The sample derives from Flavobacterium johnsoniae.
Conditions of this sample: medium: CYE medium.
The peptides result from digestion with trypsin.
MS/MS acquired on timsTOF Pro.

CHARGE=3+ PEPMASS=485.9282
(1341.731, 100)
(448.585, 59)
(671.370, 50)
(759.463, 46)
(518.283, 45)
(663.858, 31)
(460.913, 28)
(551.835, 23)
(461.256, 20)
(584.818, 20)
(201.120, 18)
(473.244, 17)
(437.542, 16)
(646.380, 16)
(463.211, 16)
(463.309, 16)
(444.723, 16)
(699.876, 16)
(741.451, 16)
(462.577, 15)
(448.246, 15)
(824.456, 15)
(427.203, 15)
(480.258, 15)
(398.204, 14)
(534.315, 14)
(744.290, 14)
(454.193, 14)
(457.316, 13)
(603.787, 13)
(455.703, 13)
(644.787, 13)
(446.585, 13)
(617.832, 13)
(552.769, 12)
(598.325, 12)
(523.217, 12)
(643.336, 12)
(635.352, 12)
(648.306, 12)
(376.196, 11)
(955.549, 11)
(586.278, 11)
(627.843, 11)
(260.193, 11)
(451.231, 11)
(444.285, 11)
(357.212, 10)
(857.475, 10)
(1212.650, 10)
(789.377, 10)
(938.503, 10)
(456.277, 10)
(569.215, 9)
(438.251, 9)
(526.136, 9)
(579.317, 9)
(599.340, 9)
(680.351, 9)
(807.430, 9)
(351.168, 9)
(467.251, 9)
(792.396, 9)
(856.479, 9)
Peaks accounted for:
m/z 260.193: y2
m/z 518.283: y4
m/z 646.380: y5
m/z 759.463: y6
m/z 444.285: y7(2+)
m/z 1341.731: y11
m/z 671.370: y11(2+)
m/z 699.876: y12(2+)
m/z 454.193: b5
m/z 569.215: b6
m/z 938.503: b9
m/z 741.451: y6-H2O
m/z 792.396: b8-H2O
m/z 480.258: precursor-NH3(3+)
m/z 357.212: int. DKL
ID: GGQ[Ammonia-loss]EVDKLKEELK (0.70)